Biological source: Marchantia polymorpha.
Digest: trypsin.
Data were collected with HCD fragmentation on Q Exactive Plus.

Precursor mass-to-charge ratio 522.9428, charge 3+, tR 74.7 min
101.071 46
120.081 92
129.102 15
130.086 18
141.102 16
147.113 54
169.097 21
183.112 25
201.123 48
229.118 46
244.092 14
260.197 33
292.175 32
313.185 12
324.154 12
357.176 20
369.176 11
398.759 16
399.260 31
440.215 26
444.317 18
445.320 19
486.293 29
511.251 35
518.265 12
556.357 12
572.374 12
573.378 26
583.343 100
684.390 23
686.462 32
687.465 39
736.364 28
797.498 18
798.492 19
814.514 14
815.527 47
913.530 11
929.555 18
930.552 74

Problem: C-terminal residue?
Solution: K, lysine.

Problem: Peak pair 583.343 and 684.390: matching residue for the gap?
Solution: The two peaks differ by 101.047; this matches threonine (T), residue mass 101.048.

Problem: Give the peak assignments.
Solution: 120.081 is immonium F | 129.102 is y1-H2O | 130.086 is y1-NH3 | 141.102 is a2 | 147.113 is y1 | 169.097 is b2 | 260.197 is y2 | 292.175 is y5(2+) | 324.154 is int PPE | 369.176 is int PAAE | 440.215 is b5 | 486.293 is y4 | 511.251 is b6 | 583.343 is y5 | 684.390 is y6 | 736.364 is b9

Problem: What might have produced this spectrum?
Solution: APAAEAPAGFTPPELK, confident

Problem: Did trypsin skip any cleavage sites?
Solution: None were missed.

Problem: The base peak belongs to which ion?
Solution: You are looking at y5 at m/z 583.343, which corresponds to the last 5 residues (PPELK), charge 1+.

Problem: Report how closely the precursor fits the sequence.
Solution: theoretical_mz=522.9436; error=-1.5 ppm.

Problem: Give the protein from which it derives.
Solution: Photosystem I reaction center subunit II, chloroplastic (AXG93_3017s1420, A0A176WIF1), residues 65 to 80 (shared; other genes: 1).